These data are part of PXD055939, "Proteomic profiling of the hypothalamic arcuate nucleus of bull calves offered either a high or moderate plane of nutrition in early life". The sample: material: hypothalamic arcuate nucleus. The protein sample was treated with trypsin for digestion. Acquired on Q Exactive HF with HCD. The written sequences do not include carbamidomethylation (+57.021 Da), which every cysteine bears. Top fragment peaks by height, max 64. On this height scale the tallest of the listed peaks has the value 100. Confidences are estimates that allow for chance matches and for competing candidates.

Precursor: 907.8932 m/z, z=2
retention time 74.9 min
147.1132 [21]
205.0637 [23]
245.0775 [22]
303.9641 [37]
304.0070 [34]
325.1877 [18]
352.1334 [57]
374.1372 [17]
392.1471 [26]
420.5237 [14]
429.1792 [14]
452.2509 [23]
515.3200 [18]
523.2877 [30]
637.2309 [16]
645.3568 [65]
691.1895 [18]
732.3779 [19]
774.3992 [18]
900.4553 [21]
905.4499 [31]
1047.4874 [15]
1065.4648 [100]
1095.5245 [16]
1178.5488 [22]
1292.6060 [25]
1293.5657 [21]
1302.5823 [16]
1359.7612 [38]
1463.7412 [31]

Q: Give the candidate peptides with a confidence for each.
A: EDFMNICMEPNTVSK
Estimated probability: 0.99
Alternative assignments: none

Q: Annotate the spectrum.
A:
* 147.1132 = y1
* 245.0775 = b2
* 374.1372 = b3-H2O
* 392.1471 = b3
* 637.2309 = b5
* 645.3568 = y6
* 774.3992 = y7
* 905.4499 = y8
* 1065.4648 = y9
* 1178.5488 = y10
* 1292.6060 = y11

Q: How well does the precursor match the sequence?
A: The mass error is +1.8 ppm, as the calculated m/z is 907.8915.

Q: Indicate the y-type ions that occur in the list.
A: y1, y6, y7, y8, y9, y10 and y11.

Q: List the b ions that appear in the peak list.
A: b2, b3 and b5.

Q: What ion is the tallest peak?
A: What appears at m/z 1065.4648 is y9, namely the last 9 residues (CMEPNTVSK), charge 1+.